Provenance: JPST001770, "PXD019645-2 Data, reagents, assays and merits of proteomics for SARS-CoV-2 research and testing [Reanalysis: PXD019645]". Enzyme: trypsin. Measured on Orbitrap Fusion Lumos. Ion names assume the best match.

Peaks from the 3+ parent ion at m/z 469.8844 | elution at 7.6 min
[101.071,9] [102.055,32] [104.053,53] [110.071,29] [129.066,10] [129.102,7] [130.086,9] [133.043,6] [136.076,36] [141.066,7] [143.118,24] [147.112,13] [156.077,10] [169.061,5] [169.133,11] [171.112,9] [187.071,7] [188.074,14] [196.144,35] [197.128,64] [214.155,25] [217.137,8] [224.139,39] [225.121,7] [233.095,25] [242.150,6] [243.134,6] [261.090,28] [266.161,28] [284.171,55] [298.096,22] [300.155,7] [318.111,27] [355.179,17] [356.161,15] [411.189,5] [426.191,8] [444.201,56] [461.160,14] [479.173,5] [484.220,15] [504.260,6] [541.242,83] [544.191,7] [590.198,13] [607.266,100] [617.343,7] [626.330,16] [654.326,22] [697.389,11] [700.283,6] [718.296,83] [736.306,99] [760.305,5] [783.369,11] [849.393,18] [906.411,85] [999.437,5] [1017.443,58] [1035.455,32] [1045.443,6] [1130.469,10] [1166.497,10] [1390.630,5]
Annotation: 147.112 is y1, 284.171 is y2, 444.201 is y3, 607.266 is y4, 736.306 is y5, 849.393 is y6, 906.411 is y7, 1035.455 is y8, 1166.497 is y9, 242.150 is b2, 129.102 is y1-H2O, 130.086 is y1-NH3, 266.161 is y2-H2O, 426.191 is y3-H2O, 718.296 is y5-H2O, 1017.443 is y8-H2O, 224.139 is b2-H2O, 225.121 is b2-NH3, 355.179 is b3-H2O, 356.161 is b3-NH3, 484.220 is b4-H2O, 541.242 is b5-H2O, 654.326 is b6-H2O, 783.369 is b7-H2O, 101.071 is a1, 214.155 is a2, 143.118 is int(GL-CO), 169.061 is int(EG-H2O), 171.112 is int(GL), 187.071 is int(EG), 233.095 is int(ME-CO), 243.134 is int(LE), 261.090 is int(ME), 298.096 is int(C[Carbamidomethyl]H), 300.155 is int(EGL), 318.111 is int(MEG), 461.160 is int(YC[Carbamidomethyl]H), 590.198 is int(EYC[Carbamidomethyl]H), 102.055 is immonium E, 104.053 is immonium M, 110.071 is immonium H, 133.043 is immonium C(cam), 136.076 is immonium Y
Best candidate: QLMEGLEYC[Carbamidomethyl]HK [99%]
Mods: carbamidomethylation on C9; Formula: C60H94N16O19S2; Intensity explained: 83%; Cleavages seen: 9 of 10; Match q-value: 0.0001; Order not fixed by the main ion series: Q1-L2